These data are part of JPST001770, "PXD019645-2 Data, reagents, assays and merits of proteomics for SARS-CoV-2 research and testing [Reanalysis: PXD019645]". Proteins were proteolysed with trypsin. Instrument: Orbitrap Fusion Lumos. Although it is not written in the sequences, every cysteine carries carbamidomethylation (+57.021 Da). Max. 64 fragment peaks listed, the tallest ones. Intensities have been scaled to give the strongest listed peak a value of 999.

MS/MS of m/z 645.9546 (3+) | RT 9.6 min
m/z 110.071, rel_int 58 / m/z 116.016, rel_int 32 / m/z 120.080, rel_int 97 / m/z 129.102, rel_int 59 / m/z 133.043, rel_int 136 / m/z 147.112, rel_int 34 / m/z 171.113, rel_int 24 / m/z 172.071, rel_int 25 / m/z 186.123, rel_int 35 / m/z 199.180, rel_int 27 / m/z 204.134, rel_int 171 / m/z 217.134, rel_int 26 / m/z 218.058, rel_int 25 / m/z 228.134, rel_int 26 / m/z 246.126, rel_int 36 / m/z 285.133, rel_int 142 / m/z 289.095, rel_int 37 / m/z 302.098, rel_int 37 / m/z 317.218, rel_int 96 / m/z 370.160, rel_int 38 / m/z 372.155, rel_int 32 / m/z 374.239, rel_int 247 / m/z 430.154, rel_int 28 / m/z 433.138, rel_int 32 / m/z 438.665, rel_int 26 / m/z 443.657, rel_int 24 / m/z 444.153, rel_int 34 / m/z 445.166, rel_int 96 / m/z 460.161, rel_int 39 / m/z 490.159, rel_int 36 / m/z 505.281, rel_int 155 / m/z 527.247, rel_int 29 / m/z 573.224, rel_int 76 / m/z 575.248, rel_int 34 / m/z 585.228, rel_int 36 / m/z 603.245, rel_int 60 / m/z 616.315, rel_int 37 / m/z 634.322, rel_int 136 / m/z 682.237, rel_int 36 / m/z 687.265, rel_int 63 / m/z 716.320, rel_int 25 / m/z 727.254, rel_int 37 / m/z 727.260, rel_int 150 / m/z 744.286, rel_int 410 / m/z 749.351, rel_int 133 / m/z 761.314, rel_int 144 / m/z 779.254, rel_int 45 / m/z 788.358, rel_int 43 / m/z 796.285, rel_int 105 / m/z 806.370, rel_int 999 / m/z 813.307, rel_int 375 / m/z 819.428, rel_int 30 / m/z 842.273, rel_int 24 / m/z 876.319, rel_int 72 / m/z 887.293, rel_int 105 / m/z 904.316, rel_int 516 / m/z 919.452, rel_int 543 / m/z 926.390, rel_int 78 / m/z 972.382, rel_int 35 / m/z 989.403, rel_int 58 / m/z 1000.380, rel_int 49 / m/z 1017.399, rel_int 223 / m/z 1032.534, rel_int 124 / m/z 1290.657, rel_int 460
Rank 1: FHCQNGCILGDEMGLGK (confidence 99%)
Mods: only the fixed ones
Theoretical neutral mass: 1934.8437 Da
Marked peaks:
806.370: y8
919.452: y9
904.316: b7
744.286: b6
374.239: y4
1017.399: b8
204.134: y2
505.281: y5
727.260: b6-NH3
285.133: b2
133.043: imm C(cam)
634.322: y6
749.351: y7
1032.534: y10
887.293: b7-NH3
120.080: imm F
445.166: b3
317.218: y3
573.224: b4
876.319: a7
687.265: b5
129.102: y1-H2O
989.403: a8
110.071: imm H
1000.380: b8-NH3
788.358: y8-H2O
460.161: internal CQNG
302.098: internal GDE
616.315: y6-H2O
289.095: internal CQ
186.123: y2-H2O
444.153: b7-NH3 2+
147.112: y1
433.138: internal GDEM
228.134: internal GLG
172.071: internal NG
218.058: internal GC
171.113: internal LG
443.657: b7-H2O 2+